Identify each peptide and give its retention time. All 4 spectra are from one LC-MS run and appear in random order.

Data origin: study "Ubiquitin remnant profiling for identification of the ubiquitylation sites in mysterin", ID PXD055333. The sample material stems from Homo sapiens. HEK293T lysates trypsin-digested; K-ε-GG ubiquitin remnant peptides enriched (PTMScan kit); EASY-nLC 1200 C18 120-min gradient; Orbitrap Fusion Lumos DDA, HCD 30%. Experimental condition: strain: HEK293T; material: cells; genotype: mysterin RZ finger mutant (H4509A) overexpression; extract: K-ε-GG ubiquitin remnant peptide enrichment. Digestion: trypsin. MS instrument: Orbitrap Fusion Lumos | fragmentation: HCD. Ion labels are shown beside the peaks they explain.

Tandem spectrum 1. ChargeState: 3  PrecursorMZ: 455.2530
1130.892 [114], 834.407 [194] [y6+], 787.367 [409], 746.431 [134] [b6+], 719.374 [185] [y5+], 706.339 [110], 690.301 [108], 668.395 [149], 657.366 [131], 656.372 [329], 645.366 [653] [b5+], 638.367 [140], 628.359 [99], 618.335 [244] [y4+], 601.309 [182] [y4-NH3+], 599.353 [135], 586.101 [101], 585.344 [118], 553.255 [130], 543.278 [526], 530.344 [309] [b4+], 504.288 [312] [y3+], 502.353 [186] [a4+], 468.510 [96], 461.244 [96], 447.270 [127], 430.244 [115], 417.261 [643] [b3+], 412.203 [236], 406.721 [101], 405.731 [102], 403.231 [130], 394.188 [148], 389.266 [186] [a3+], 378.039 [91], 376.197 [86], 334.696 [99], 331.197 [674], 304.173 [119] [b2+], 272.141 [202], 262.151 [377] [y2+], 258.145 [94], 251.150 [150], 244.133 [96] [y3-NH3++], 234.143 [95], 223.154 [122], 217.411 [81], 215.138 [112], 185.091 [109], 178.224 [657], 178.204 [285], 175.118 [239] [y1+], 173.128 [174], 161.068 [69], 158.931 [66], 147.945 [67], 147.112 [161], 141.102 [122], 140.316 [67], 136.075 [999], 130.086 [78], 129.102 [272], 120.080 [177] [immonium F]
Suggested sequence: RFLLDTNK[GG]SR (0.99)
RT (min): 43.2

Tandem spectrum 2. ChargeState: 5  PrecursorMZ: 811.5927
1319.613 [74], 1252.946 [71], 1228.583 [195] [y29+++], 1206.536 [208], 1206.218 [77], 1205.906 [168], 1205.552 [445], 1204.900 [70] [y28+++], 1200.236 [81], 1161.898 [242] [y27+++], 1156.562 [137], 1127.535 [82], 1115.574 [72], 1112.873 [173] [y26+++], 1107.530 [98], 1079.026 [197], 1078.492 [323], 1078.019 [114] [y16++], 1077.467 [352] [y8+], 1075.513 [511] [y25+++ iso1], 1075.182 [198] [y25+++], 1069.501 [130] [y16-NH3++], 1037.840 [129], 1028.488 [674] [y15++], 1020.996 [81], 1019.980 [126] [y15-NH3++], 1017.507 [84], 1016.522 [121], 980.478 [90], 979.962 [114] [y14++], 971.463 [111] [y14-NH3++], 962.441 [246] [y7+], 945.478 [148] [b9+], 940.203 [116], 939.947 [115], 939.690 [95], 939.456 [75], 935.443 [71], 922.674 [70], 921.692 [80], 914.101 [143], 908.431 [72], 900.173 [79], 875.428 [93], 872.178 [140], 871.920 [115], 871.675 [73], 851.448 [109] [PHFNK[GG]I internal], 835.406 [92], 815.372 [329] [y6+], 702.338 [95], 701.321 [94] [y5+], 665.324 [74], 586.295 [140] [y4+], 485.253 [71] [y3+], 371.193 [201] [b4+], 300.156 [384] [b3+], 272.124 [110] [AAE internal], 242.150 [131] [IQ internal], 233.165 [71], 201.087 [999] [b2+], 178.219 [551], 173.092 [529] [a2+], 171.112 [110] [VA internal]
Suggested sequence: AEVAAEFLNDRVPNC[Carbamidomethyl]NVVPHFNK[GG]IQDFNDTFYR (0.99)
RT (min): 85.6

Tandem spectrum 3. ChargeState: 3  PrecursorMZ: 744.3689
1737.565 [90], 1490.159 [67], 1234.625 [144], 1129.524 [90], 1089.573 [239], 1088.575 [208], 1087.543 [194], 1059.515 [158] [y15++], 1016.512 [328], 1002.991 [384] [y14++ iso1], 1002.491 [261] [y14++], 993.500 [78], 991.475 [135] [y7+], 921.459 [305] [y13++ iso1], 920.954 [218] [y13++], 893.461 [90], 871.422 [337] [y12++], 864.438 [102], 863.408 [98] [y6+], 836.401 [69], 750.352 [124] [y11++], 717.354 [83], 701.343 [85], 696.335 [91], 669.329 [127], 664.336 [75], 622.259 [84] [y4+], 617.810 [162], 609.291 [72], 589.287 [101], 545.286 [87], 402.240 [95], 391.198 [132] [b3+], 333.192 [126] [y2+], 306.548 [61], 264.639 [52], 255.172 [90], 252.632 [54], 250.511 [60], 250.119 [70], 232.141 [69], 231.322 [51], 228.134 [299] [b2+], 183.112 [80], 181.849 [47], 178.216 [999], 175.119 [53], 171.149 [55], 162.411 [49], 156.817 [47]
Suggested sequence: LNYVK[GG]EELHQLQC[Carbamidomethyl]EWK (0.99)
RT (min): 76.9

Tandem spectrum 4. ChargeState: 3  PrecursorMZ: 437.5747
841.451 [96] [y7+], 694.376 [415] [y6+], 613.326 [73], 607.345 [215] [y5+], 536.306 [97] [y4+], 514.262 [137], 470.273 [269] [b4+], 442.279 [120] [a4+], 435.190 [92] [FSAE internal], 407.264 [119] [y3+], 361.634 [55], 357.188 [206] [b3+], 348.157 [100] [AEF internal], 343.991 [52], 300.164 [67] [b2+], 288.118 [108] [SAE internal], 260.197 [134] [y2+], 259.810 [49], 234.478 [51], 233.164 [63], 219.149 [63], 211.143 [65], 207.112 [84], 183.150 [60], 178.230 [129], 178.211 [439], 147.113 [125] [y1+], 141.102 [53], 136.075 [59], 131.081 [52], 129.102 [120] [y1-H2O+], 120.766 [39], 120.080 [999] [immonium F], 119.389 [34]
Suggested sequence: K[GG]GGIFSAEFLK (0.99)
RT (min): 66.6